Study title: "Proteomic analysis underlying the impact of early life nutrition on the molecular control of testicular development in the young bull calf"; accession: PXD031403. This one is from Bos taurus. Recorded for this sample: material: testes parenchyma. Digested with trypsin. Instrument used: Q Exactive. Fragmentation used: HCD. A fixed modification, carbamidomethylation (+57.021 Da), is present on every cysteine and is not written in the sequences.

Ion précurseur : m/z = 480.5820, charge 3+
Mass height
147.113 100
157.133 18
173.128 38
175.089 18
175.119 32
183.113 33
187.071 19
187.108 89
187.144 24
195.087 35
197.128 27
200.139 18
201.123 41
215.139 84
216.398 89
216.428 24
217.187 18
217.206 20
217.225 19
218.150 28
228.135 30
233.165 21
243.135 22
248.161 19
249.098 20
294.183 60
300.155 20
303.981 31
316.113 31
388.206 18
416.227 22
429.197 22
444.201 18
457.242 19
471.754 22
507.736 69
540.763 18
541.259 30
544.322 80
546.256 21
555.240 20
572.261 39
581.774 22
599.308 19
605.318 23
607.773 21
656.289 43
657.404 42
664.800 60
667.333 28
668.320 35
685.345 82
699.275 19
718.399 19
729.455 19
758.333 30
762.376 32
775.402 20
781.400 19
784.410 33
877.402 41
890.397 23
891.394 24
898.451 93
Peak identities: 147.113 (y1) | 898.451 (y7) | 215.139 (a2) | 685.345 (y5) | 572.261 (y4) | 668.320 (y5-NH3) | 784.410 (y6) | 316.113 (internal EDA) | 429.197 (b4) | 243.135 (b2) | 555.240 (y4-NH3) | 300.155 (internal DAI) | 599.308 (y10^2) | 444.201 (y3)
What it could be: {"IEDAINVLQCHK": "very strong, 99%"}
Theoretical neutral mass: 1438.7238 Da
Precursor error: +0.2 ppm
Explained intensity: 28%
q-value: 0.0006
Protein match: Diphosphoinositol polyphosphate phosphohydrolase 1 (NUDT3, A2VE79)
Position in protein: 122-133
Species: Bos taurus